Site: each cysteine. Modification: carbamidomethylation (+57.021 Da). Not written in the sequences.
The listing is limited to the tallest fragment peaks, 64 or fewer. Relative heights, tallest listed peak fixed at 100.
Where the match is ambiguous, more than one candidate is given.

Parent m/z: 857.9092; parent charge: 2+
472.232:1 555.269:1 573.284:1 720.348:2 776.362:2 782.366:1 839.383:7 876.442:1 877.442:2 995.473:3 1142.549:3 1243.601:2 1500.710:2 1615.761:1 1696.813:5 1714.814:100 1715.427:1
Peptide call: VN[Deamidated]SGLTFGVGGSFDTQK
Conf.: highly likely
Molecular formula: C75H115N19O27
Monoisotopic mass: 1713.8210 Da
Precursor error: -10.0 ppm
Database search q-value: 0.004
Protein's organism: Periconia digitata
Neutral mass: 1713.804 Da
Peak assignments:
472.232 1 b5
555.269 1 b6-H2O
573.284 1 b6
720.348 2 b7
776.362 2 ?
782.366 1 y7
839.383 7 y8
876.442 1 b9
877.442 2 ?
995.473 3 y10
1142.549 3 y11
1243.601 2 y12
1500.710 2 y15
1615.761 1 y16
1696.813 5 ?
1714.814 100 p
1715.427 1 ?

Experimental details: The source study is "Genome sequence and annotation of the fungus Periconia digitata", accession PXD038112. Source species: Periconia digitata. Conditions of this sample: strain: Y3 (CNCM I-4278); material: mycelium. The proteins underwent trypsin digestion. Note that the instrument was timsTOF Pro.